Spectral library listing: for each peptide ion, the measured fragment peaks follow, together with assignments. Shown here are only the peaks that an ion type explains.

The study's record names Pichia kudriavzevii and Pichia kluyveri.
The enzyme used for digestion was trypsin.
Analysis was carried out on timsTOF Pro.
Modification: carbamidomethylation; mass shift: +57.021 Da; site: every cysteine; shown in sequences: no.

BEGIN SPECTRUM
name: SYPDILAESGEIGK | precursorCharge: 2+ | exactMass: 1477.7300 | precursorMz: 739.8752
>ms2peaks
223.11: 26 <a2> | 317.22: 12 <y3> | 326.17: 57 <PDI internal> | 439.25: 57 <PDIL internal> | 463.18: 22 <b4> | 503.28: 44 <y5>
510.29: 40 <PDILA internal> | 548.27: 37 <a5> | 558.26: 44 <b5-18> | 576.26: 49 <b5> | 590.31: 95 <y6> | 605.82: 35 <y12-18^2>
614.82: 1000 <y12^2> | 639.34: 42 <PDILAE internal> | 661.35: 15 <a6> | 671.34: 23 <b6-18> | 689.35: 41 <b6> | 696.36: 30 <y13^2>
701.34: 22 <y7-18> | 719.36: 118 <y7> | 742.38: 25 <b7-18> | 760.39: 11 <b7> | 790.39: 373 <y8> | 885.48: 12 <y9-18>
889.42: 11 <b8> | 903.48: 293 <y9> | 1016.56: 57 <y10> | 1131.59: 59 <y11> | 1228.64: 155 <y12>
END SPECTRUM
Est. probability: 0.99

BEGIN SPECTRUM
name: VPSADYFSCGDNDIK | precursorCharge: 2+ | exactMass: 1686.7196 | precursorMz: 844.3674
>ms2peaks
470.22: 331 <b5> | 604.30: 123 <y5> | 633.28: 135 <b6> | 661.32: 610 <y6> | 780.35: 123 <b7> | 794.83: 1000 <y14^2>
804.33: 78 <y7-17> | 835.36: 208 <precursor-18^2> | 867.39: 142 <b8> | 908.38: 365 <y8> | 1055.47: 88 <y9> | 1218.52: 304 <y10>
1333.52: 81 <y11> | 1428.52: 110 <b13>
END SPECTRUM
Est. probability: 0.99

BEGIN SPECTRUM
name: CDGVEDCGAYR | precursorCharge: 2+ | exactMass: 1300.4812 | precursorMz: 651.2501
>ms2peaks
248.07: 16 <a2> | 276.06: 70 <b2> | 333.09: 220 <b3> | 338.18: 49 <y2> | 401.16: 11 <DGVE internal> | 404.16: 172 <a4>
409.22: 22 <y3> | 414.14: 12 <b4-18> | 432.15: 232 <b4> | 435.67: 11 <y7^2> | 466.24: 104 <y4> | 513.72: 11 <y9^2>
533.20: 36 <a5> | 561.20: 101 <b5> | 571.24: 11 <y10^2> | 626.27: 293 <y5> | 642.24: 208 <precursor-18^2> | 658.21: 35 <b6-18>
676.23: 48 <b6> | 723.29: 17 <y6-18> | 741.30: 452 <y6> | 818.24: 14 <b7-18> | 836.26: 19 <b7> | 852.33: 78 <y7-18>
870.34: 1000 <y7> | 893.28: 10 <b8> | 964.31: 12 <b9> | 969.41: 140 <y8> | 1026.44: 364 <y9> | 1123.44: 13 <y10-18>
1141.46: 122 <y10>
END SPECTRUM
Est. probability: 0.99

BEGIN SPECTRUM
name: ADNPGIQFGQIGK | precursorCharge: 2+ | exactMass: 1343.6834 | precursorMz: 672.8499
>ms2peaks
301.11: 98 <b3> | 317.22: 54 <y3> | 381.14: 19 <b4-17> | 396.22: 43 <PGIQ internal> | 398.17: 34 <b4> | 427.27: 15 <y4-18>
437.18: 23 <b5-18> | 438.17: 74 <b5-17> | 445.28: 23 <y4> | 446.24: 15 <GIQF internal> | 455.19: 83 <b5> | 461.22: 16 <QFGQ internal>
502.30: 162 <y5> | 514.28: 50 <y10-17^2> | 522.80: 1000 <y10^2> | 540.28: 47 <a6> | 551.25: 91 <b6-17> | 568.27: 127 <b6>
579.82: 269 <y11^2> | 632.33: 25 <y6-17> | 649.37: 348 <y6> | 663.84: 52 <precursor-18^2> | 664.34: 279 <precursor-17^2> | 679.30: 40 <b7-17>
696.33: 97 <b7> | 760.40: 153 <y7-17> | 777.43: 546 <y7> | 826.37: 16 <b8-17> | 843.40: 30 <b8> | 890.51: 173 <y8>
947.53: 319 <y9> | 1011.46: 23 <b10-17> | 1027.55: 33 <y10-17> | 1028.48: 21 <b10> | 1044.59: 457 <y10> | 1124.54: 25 <b11-17>
1141.57: 61 <b11> | 1158.63: 23 <y11>
END SPECTRUM
Est. probability: 0.99